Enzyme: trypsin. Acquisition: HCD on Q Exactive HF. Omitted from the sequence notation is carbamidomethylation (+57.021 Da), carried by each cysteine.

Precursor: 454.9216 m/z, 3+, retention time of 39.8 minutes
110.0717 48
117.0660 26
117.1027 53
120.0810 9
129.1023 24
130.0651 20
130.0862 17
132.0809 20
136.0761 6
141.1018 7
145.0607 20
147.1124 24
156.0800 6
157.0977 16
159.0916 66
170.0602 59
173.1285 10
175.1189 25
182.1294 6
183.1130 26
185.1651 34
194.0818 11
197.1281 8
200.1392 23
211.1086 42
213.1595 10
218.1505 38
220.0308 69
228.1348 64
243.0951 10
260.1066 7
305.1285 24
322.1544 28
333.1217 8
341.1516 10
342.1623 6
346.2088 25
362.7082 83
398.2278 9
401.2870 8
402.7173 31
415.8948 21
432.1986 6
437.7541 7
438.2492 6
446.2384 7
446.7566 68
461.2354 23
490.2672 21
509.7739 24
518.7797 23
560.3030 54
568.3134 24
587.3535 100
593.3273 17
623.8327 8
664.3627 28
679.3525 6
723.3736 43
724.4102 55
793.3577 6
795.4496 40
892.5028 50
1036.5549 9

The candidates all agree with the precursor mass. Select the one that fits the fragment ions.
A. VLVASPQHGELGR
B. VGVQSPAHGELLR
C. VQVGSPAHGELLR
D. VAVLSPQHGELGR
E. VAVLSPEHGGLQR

Candidate C, VQVGSPAHGELLR. Totals of matched b and y ions: 3 for A, 12 for B, 14 for C, 2 for D and 1 for E.

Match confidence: 99%
Peak annotations:
* 175.1189 = y1
* 401.2870 = y3
* 587.3535 = y5
* 724.4102 = y6
* 362.7082 = y6²⁺
* 795.4496 = y7
* 398.2278 = y7²⁺
* 892.5028 = y8
* 446.7566 = y8²⁺
* 490.2672 = y9²⁺
* 1036.5549 = y10
* 518.7797 = y10²⁺
* 228.1348 = b2
* 568.3134 = b6
* 437.7541 = y8-H2O²⁺
* 509.7739 = y10-H2O²⁺
* 623.8327 = y12-NH3²⁺
* 211.1086 = b2-NH3
* 200.1392 = a2
* 117.0660 = internal GS-CO
* 129.1023 = internal VG-CO
* 145.0607 = internal GS
* 157.0977 = internal VG
* 110.0717 = immonium H